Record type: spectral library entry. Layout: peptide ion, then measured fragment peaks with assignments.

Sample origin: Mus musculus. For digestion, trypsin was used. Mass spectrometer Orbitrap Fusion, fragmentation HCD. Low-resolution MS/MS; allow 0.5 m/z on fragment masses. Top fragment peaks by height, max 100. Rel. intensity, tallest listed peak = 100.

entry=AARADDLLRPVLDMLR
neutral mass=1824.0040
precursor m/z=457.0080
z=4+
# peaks
> 143.17 15 (b2);
> 160.99 19;
> 168.98 73;
> 175.21 21 (y1);
> 186.97 100;
> 187.92 17;
> 202.14 25;
> 245.03 15;
> 249.02 12;
> 270.15 12 (y2-18);
> 284.36 27;
> 297.04 11;
> 301.05 50 (b6^2+);
> 342.97 22;
> 361.03 13;
> 376.92 11;
> 379.05 77;
> 397.05 24;
> 419.22 26 (y3);
> 421.21 18;
> 438.96 48;
> 440.01 25;
> 491.86 25;
> 534.17 33 (y4);
> 556.69 10 (y9^2+);
> 564.75 11;
> 576.04 41;
> 585.32 10 (y15^3+);
> 589.99 41 (b11^2+);
> 600.24 21 (b6);
> 601.17 19;
> 647.28 10 (y5);
> 659.53 4;
> 672.03 7;
> 673.76 7;
> 704.51 8;
> 708.37 3;
> 734.88 4;
> 768.19 4;
> 776.20 5;
> 794.56 5;
> 825.61 3;
> 826.29 2;
> 827.37 6;
> 838.41 3;
> 843.46 5 (y7);
> 888.61 3;
> 911.60 2;
> 920.42 3;
> 965.48 2 (b9-17);
> 968.54 1;
> 1011.35 2;
> 1106.45 2
How sure: 99%

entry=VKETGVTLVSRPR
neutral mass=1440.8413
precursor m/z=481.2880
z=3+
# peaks
> 129.08 46;
> 130.07 12;
> 136.06 13;
> 143.15 17;
> 147.12 11;
> 175.08 16 (y1);
> 201.09 9;
> 217.14 25;
> 233.09 8;
> 244.11 8;
> 258.23 21 (b5^2+ or y4^2+);
> 284.24 8;
> 323.50 7;
> 326.48 6;
> 357.11 8 (b3);
> 358.17 6;
> 384.97 8;
> 399.15 8;
> 414.28 12;
> 459.65 14;
> 468.37 14;
> 475.67 27 (parent-18^3+);
> 498.39 8 (b5-17 or y4-17);
> 513.24 10;
> 514.62 21;
> 515.30 10 (y4 or b5);
> 572.43 22;
> 590.77 16;
> 598.83 12 (y11-18^2+);
> 628.55 13;
> 652.48 17;
> 657.43 100;
> 658.40 12;
> 671.38 10;
> 685.30 18;
> 713.39 12;
> 714.32 7;
> 715.39 7;
> 727.38 4 (y6);
> 768.43 5;
> 798.39 9;
> 806.35 3;
> 811.46 5;
> 814.38 4;
> 828.39 4;
> 840.39 3;
> 869.36 3;
> 910.48 2;
> 920.42 2;
> 927.58 3;
> 935.37 2;
> 936.30 3;
> 969.51 2;
> 1126.58 1
How sure: 85%
Could also be: KVETGVTLVSRPR (confidence 15%)

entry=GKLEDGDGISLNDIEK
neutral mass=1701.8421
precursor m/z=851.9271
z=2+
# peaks
> 126.12 32;
> 129.01 99 (y1-18);
> 136.04 44;
> 138.11 63;
> 147.05 38 (y1);
> 186.10 52 (b2);
> 200.98 23;
> 204.02 85;
> 228.10 35;
> 240.15 24;
> 258.06 24 (y2-18);
> 299.13 20 (b3);
> 327.17 20;
> 356.25 21;
> 358.10 12;
> 363.18 17;
> 371.11 14 (y3-18);
> 399.88 27;
> 406.67 18;
> 436.07 34;
> 448.19 16;
> 454.21 26;
> 477.25 24;
> 498.22 16;
> 517.71 42;
> 543.21 22 (b5);
> 549.26 20;
> 582.14 16;
> 588.23 40;
> 592.09 20;
> 600.30 16;
> 607.83 20;
> 618.53 27;
> 644.33 19;
> 654.28 22;
> 656.62 18;
> 715.41 26 (b7);
> 716.30 72;
> 717.31 34;
> 758.36 33;
> 762.11 32;
> 785.40 37;
> 815.21 35;
> 818.19 44 (y7);
> 833.16 38;
> 846.64 26;
> 921.28 21;
> 929.60 24;
> 972.18 48;
> 972.99 44;
> 980.19 30;
> 997.31 28;
> 1031.09 27;
> 1034.59 100;
> 1035.58 34;
> 1042.61 42;
> 1053.58 33;
> 1073.67 37;
> 1103.55 35 (y10);
> 1107.72 28;
> 1108.85 22;
> 1121.47 32;
> 1146.18 20;
> 1160.55 31 (y11);
> 1216.61 26;
> 1217.58 20;
> 1275.58 18 (y12);
> 1276.56 24;
> 1294.46 23;
> 1297.16 19;
> 1305.63 11;
> 1315.78 10;
> 1328.46 10;
> 1362.73 8;
> 1364.11 9;
> 1372.74 10;
> 1404.81 9;
> 1413.00 8;
> 1419.75 16;
> 1420.85 17;
> 1421.62 8;
> 1427.60 9 (b14);
> 1502.80 5;
> 1517.71 22 (y14);
> 1518.65 10 (y14 iso1);
> 1538.60 8 (b15-18);
> 1542.15 7;
> 1569.67 4;
> 1616.30 2;
> 1645.36 2;
> 1647.00 2;
> 1648.38 6;
> 1663.82 5;
> 1685.68 3;
> 1703.67 2
How sure: 99%

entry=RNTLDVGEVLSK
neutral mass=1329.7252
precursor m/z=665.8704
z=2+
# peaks
> 129.07 49 (a1 or y1-18);
> 130.11 34;
> 147.10 51 (y1);
> 173.17 24;
> 187.09 15;
> 199.20 15;
> 201.08 25;
> 203.18 11;
> 216.15 24 (y2-18);
> 217.04 31 (y2-17);
> 227.14 12;
> 234.13 92 (y2);
> 310.90 9;
> 314.21 10;
> 347.21 36 (y3);
> 348.23 9;
> 353.23 9;
> 378.82 10 (b7^2+);
> 416.36 9;
> 443.20 22 (b8^2+);
> 444.05 13;
> 445.36 12;
> 446.33 21 (y4);
> 485.03 9;
> 547.97 13;
> 549.20 9;
> 564.35 9;
> 572.41 9;
> 575.51 11;
> 590.29 9;
> 600.27 46 (b5);
> 657.11 53 (parent-18^2+);
> 673.22 26;
> 705.36 26;
> 731.39 23 (y7);
> 732.43 15;
> 754.30 20;
> 756.36 27 (b7);
> 777.52 18;
> 803.87 16;
> 809.70 43;
> 810.43 19;
> 842.41 15;
> 885.37 100 (b8);
> 886.52 43 (b8 iso1);
> 912.41 13;
> 913.44 11;
> 942.17 12;
> 956.51 18 (a9);
> 984.38 81 (b9);
> 985.43 32 (b9 iso1);
> 1014.45 21;
> 1016.37 13;
> 1069.52 26 (a10);
> 1070.48 20;
> 1097.52 68 (b10);
> 1098.55 30 (b10 iso1);
> 1113.52 5;
> 1140.54 5;
> 1156.59 6;
> 1167.66 8 (b11-17);
> 1184.57 23 (b11);
> 1185.65 14 (b11 iso1);
> 1201.70 2;
> 1202.62 9;
> 1203.44 3;
> 1204.28 3;
> 1209.77 2;
> 1271.73 3;
> 1304.58 1;
> 1331.60 1;
> 1333.39 1;
> 1336.53 2
How sure: 99%

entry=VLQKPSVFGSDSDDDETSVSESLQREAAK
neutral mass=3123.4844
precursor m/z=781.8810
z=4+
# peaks
> 120.22 15 (imm(F));
> 129.09 35 (y1-18);
> 130.05 14;
> 147.03 19 (y1);
> 185.10 70 (a2);
> 186.09 15;
> 203.00 16;
> 213.15 46 (b2);
> 239.12 17;
> 240.17 17;
> 242.18 17;
> 284.17 12 (b5^2+);
> 312.24 8;
> 328.01 7;
> 331.10 7;
> 341.25 18 (b3);
> 359.15 12;
> 362.93 10;
> 407.10 9;
> 415.21 10;
> 436.28 10;
> 468.27 8;
> 469.51 12;
> 488.19 7;
> 522.35 12 (b10^2+);
> 523.28 9;
> 530.49 9;
> 540.22 12;
> 559.38 15;
> 598.79 10;
> 609.03 13;
> 636.54 28;
> 652.49 12;
> 653.30 26 (b6);
> 670.46 11;
> 677.75 11;
> 703.54 26 (y13^2+);
> 752.41 48 (b7);
> 769.35 26;
> 770.55 21;
> 778.09 25;
> 813.27 16;
> 825.45 36 (y15^2+);
> 831.20 15;
> 883.02 61 (y16^2+);
> 883.98 19;
> 886.46 18;
> 928.69 23;
> 940.58 66 (y17^2+);
> 965.72 68;
> 966.60 26;
> 984.10 100 (y18^2+);
> 984.94 29;
> 1009.46 23 (y28^3+);
> 1032.65 23 (y19-18^2+);
> 1041.28 21 (y19^2+);
> 1042.10 54;
> 1043.17 18;
> 1085.15 32 (y20^2+);
> 1104.71 26;
> 1113.68 97 (y21^2+);
> 1114.58 35;
> 1118.60 12 (y10);
> 1119.60 12;
> 1187.20 35 (y22^2+);
> 1216.06 5;
> 1218.83 4;
> 1234.57 4;
> 1237.48 8;
> 1257.64 4;
> 1280.64 3;
> 1319.30 11;
> 1320.07 9;
> 1328.40 15 (y25^2+);
> 1329.16 34;
> 1330.09 9;
> 1337.63 4;
> 1406.85 3;
> 1407.80 2;
> 1412.80 3;
> 1428.74 2;
> 1448.70 3;
> 1458.80 2;
> 1501.79 1;
> 1513.62 4 (y28^2+);
> 1516.46 2;
> 1535.79 2;
> 1582.86 1;
> 1608.10 1;
> 1634.68 1;
> 1696.78 1;
> 1698.34 1;
> 1733.65 1
How sure: 99%